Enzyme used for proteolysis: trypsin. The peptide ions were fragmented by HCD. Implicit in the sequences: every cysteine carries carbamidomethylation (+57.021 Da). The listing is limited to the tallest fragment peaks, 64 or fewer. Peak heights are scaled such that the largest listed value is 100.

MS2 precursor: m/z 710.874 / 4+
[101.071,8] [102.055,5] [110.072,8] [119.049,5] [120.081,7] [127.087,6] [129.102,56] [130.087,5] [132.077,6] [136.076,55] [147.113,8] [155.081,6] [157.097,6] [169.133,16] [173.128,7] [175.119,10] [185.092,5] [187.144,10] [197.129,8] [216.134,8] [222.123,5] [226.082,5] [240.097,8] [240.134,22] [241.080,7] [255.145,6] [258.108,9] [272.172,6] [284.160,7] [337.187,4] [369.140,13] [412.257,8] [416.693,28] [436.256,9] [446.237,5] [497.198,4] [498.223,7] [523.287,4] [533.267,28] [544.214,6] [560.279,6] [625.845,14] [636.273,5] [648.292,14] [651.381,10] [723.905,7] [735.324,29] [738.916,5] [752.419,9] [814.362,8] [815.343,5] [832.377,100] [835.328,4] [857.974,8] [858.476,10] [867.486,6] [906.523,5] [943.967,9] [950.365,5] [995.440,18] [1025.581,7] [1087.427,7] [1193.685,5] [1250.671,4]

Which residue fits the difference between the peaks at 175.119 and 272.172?
Peak-to-peak difference 97.053; matches proline (P), residue mass 97.053.

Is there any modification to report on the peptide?
Yes: cyclisation to pyroglutamate on the N-terminus.

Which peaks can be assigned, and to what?
y1+: 175.119
y2+: 272.172
y4+: 446.237
y5+: 533.267
y6+: 648.292
y7+: 735.324
y8+: 832.377
y8++: 416.693
y9+: 995.440
y9++: 498.223
b2+: 240.134
b3+: 337.187
b4+: 436.256
b5+: 523.287
b6+: 651.381
y2-NH3+: 255.145
y8-H2O+: 814.362
y8-NH3+: 815.343
b2-H2O+: 222.123
b17-H2O++: 857.974
b17-NH3++: 858.476
int PG-CO: 127.087
int PG: 155.081
int PS-CO: 157.097
int PV-CO: 169.133
int PS: 185.092
int PV: 197.129
int SK: 216.134
int PVS: 284.160
int KPVS: 412.257
imm. Q: 101.071
imm. Y: 136.076

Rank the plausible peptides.
(pyro)-QKPVSKPGPNKVTSSITIYPSDSSSPR (confident, 99%)

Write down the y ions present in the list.
y1, y2, y4, y5, y6, y7, y8 and y9.

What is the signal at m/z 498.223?
m/z 498.223 is assigned as y9++, that is, the last 9 residues (YPSDSSSPR), charge 2+.

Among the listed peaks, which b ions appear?
b2, b3, b4, b5 and b6.

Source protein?
Leucine zipper protein 1 (LUZP1, Q86V48), residues 781 to 807.